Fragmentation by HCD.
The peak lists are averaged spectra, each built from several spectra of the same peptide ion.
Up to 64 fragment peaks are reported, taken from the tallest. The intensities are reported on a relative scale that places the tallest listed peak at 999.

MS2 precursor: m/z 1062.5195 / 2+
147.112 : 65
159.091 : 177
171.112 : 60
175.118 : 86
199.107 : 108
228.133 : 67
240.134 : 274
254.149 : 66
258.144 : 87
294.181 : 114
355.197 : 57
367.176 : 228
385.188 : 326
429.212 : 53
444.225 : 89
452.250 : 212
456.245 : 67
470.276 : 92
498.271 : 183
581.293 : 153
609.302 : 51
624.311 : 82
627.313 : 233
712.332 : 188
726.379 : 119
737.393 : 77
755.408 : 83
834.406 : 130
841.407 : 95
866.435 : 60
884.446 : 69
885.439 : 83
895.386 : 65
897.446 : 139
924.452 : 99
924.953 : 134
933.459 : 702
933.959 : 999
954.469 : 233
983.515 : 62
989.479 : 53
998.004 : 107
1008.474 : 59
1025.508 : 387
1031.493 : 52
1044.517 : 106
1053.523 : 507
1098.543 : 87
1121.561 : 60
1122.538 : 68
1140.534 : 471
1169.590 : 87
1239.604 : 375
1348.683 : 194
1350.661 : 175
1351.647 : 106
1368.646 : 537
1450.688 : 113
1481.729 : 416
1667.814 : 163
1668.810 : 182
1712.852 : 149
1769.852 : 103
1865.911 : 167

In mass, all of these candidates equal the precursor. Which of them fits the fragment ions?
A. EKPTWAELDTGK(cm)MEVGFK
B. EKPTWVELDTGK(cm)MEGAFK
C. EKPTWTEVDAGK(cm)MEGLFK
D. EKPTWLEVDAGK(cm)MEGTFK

D, peptide EKPTWLEVDAGK(cm)MEGTFK.

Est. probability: 99%
Matched peaks: y1 at 147.11, y2 at 294.18, y4 at 452.25, y5 at 581.29, y6 at 712.33, y14 at 1668.81, y15 at 1769.85, y15²⁺ at 885.44, y16²⁺ at 933.96, y17²⁺ at 998.00, b2 at 258.14, b3 at 355.20, b4 at 456.25, b6 at 755.41, b7 at 884.45, b8 at 983.52, b9 at 1098.54, b10 at 1169.59, b17²⁺ at 989.48, y9-H2O at 1008.47, y12-H2O at 1351.65, y16-H2O²⁺ at 924.95, b2-H2O at 240.13, b5-H2O at 624.31, b6-H2O at 737.39, b7-H2O at 866.44, parent-H2O²⁺ at 1053.52, int PT-CO at 171.11, int PT at 199.11, int PTW-H2O at 367.18, int PTW at 385.19, int WLE at 429.21, int PTWL at 498.27, int PTWLE at 627.31, int PTWLEV at 726.38, imm W at 159.09